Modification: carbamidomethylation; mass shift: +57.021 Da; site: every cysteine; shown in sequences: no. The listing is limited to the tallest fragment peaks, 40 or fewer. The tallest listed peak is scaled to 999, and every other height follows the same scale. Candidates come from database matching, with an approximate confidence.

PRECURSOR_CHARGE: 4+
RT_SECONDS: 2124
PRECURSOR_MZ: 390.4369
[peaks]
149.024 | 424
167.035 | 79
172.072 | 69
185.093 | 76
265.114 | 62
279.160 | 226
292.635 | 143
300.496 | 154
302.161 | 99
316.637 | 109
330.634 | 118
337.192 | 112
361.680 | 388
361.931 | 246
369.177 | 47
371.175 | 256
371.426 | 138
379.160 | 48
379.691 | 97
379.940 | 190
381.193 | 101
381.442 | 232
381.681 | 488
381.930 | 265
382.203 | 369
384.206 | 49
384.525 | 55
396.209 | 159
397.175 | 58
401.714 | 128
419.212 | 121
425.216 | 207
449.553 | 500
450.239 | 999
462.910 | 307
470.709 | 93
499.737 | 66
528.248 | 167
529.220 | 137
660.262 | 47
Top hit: DPCRMPEASSPRR (prob. 99%)
Molecular formula: C61H103N23O21S2
Monoisotopic mass: 1557.7140 Da
Error: +2.9 ppm
Bonds covered: 7 of 12
From protein: Monoglyceride lipase (Mgll, E9Q3B9)
Protein positions: 13-25
Organism: Mus musculus
Precursor neutral mass: 1557.718 Da
Residues whose order the peaks leave open: A8-R13
Fragment assignments: 337.192 y6 2+ | 401.714 y7 2+ | 450.239 y8 2+ | 300.496 y8 3+ | 396.209 y10 3+ | 449.553 y11 3+ | 361.680 y12 4+ | 529.220 b4 | 265.114 b4 2+ | 660.262 b5 | 330.634 b5 2+ | 379.160 b6 2+ | 185.093 a2 | 361.931 y12 4+ M+1

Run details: Sample species: Mus musculus. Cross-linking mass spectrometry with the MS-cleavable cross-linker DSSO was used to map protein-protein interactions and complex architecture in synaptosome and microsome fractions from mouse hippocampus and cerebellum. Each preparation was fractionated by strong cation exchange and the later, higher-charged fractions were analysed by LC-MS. The sample: run type: fraction series; strain: C57BL/6; material: cerebellum; extract: synaptosome fraction; treatment: DSSO cross-linking; fraction: SCX fraction 19. The protein sample was treated with trypsin for digestion. Measured on LTQ Orbitrap Elite (CID).